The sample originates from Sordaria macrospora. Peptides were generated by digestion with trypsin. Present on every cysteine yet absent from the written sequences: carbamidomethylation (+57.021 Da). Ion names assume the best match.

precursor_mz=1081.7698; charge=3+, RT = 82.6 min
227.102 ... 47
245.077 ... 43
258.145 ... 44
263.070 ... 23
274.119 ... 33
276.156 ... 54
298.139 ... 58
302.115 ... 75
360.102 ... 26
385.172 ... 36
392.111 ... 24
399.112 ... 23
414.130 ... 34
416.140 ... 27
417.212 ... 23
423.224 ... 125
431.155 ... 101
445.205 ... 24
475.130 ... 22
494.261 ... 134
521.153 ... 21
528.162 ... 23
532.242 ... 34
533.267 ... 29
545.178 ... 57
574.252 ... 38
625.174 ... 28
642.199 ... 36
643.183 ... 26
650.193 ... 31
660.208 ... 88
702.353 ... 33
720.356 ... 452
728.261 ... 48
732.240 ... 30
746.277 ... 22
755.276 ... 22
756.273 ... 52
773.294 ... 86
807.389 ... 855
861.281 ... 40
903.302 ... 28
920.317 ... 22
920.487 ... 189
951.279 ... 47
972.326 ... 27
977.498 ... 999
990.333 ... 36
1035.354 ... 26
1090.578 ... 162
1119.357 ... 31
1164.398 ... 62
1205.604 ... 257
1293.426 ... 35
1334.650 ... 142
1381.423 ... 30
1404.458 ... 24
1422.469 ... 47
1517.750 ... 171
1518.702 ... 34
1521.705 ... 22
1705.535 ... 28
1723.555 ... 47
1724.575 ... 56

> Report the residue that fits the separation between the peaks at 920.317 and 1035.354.
The two peaks differ by 115.037; this matches aspartate (D), residue mass 115.027.

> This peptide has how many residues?
Residue count: 28.

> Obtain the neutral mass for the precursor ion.
In daltons, 3242.288, from (m/z − 1.00728) × 3.

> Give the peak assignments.
276.156: y2+ +EK
423.224: y3+ +F
494.261: y4+ +A
720.356: y6+ +PE
807.389: y7+ +S
977.498: y9+ +GI
1090.578: y10+ +I
1205.604: y11+ +D
1334.650: y12+ +E
416.140: b4+
545.178: b5+ +E
660.208: b6+ +D
773.294: b7+ +I
920.317: b8+ +M[Oxidation]
1035.354: b9+ +D
1164.398: b10+ +E
1293.426: b11+ +E
1422.469: b12+ +E
1723.555: b15+ +GED
258.145: y2-H2O+
702.353: y6-H2O+
399.112: b4-NH3+
528.162: b5-NH3+
642.199: b6-H2O+
643.183: b6-NH3+
755.276: b7-H2O+
756.273: b7-NH3+
903.302: b8-NH3+
1404.458: b12-H2O+
227.102: int PE
245.077: int DE
263.070: int M[Oxidation]D
274.119: int DW-CO
298.139: int PEA
302.115: int DW
360.102: int DDE
385.172: int SPEA
392.111: int M[Oxidation]DE
431.155: int EDW
445.205: int PEAF
475.130: int DDED
521.153: int M[Oxidation]DEE
574.252: int PEAFE

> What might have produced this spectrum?
ANDDEDIM[Oxidation]DEEEGEDWEDIGISPEAFEK 0.99

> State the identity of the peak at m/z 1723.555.
For m/z 1723.555, the assignment is b15+: the first 15 residues (ANDDEDIMDEEEGED), charge 1+.

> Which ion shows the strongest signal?
What appears at m/z 977.498 is y9+, namely the last 9 residues (GISPEAFEK), charge 1+.